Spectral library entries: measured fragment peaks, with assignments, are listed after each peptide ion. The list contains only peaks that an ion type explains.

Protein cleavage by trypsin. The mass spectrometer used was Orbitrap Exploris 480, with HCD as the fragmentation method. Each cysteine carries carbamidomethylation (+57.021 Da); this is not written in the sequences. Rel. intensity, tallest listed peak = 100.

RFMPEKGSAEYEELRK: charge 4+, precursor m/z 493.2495
102.055 64 E immonium
104.053 8 M immonium
129.102 62 y1-H2O
136.076 100 Y immonium
147.112 6 y1
201.087 5 int. AE
208.652 5 y3++
227.101 5 int. PE
264.168 12 y4-H2O++
273.174 7 y4++
303.214 7 y2
304.176 13 b2
328.689 11 y5-H2O++
337.697 6 y5++
407.222 8 a3
416.298 24 y3
419.227 18 y6++
435.217 77 b3
488.749 22 prec-H2O++++
488.998 26 prec-NH3++++
489.248 22 prec-NH3++++ 13C
502.752 9 b9++
512.596 5 y13+++
519.267 7 y8++
527.331 6 y4-H2O
545.341 54 y4
558.268 12 b10-H2O++
562.780 7 y9++
567.274 31 b10++
570.288 10 int. PEKGSA
582.288 7 y10-H2O++
591.293 42 y10++
633.316 14 a5
648.805 11 b11++
655.339 18 y11++
656.367 14 y5-H2O
661.312 52 b5
674.382 45 y5
768.386 6 y13++
789.406 7 b6
837.445 20 y6
ID confidence: 99%